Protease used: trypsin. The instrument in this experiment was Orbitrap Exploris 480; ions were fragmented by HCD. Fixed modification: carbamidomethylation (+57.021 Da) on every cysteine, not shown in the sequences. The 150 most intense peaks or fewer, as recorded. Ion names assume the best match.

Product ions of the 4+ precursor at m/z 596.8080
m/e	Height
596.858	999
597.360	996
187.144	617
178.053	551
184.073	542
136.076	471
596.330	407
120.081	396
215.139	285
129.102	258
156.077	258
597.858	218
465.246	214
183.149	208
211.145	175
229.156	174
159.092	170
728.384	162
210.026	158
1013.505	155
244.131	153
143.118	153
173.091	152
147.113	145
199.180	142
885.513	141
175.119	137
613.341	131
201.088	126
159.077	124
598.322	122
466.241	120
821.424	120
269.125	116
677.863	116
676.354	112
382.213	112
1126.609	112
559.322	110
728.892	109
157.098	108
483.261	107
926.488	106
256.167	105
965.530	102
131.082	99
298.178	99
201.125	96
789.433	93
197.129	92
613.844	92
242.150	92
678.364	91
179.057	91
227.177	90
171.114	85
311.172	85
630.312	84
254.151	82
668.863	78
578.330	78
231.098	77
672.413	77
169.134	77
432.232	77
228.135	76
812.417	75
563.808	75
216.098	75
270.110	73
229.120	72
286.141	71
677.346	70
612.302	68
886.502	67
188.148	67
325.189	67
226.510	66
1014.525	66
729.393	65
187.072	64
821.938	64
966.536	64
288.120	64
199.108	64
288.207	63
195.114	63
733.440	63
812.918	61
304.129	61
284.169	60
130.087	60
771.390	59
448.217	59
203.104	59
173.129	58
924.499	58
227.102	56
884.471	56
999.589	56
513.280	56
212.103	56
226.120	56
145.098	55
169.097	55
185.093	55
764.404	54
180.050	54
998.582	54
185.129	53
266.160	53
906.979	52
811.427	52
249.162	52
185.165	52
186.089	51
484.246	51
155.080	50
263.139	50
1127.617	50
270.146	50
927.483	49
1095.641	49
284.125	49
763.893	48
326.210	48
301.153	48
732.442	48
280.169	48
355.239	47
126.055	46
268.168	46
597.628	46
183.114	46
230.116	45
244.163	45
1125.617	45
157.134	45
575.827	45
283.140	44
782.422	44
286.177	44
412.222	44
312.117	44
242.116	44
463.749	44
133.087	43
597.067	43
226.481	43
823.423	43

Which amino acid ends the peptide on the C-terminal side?
The residue is lysine (K).

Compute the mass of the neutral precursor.
2383.203 Da, calculated as (m/z − 1.00728) × 4.

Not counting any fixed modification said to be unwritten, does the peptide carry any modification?
The answer is no.

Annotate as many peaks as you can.
y1 147.113, y2 284.169, y5 513.280, y6 676.354, y6+++ 226.120, y7 789.433, y8 926.488, y8++ 463.749, y9 1013.505, y10 1126.609, y10++ 563.808, y11++ 613.341, y12++ 677.863, y13++ 728.384, y14++ 763.893, y15++ 821.424, b2 215.139, b3 286.177, b7 630.312, y1-H2O 129.102, y1-NH3 130.087, y2-H2O 266.160, y12-H2O++ 668.863, y15-H2O++ 812.417, b2-H2O 197.129, b3-H2O 268.168, b5-H2O 484.246, b7-H2O 612.302, a2 187.144, internal ASA-H2O 212.103, internal SAG 216.098, internal ASA 230.116, internal AGL 242.150, internal AES-H2O 270.110, internal GLD 286.141, internal AES 288.120, immonium Y 136.076, a2 13C 188.148, y11++ 13C 613.844, y12++ 13C 678.364, y13++ 13C 728.892, y13++ 13C2 729.393, y15-H2O++ 13C 812.918, y8 13C 927.483, y10 13C 1127.617

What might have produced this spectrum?
TLAESAGLDATEVLSHLYASAHK
ID confidence: confident

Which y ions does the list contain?
y1, y2, y5, y6, y7, y8, y9, y10, y11, y12, y13, y14 and y15.

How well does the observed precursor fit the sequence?
Using the theoretical m/z of 596.8078, one obtains an error of +0.4 ppm.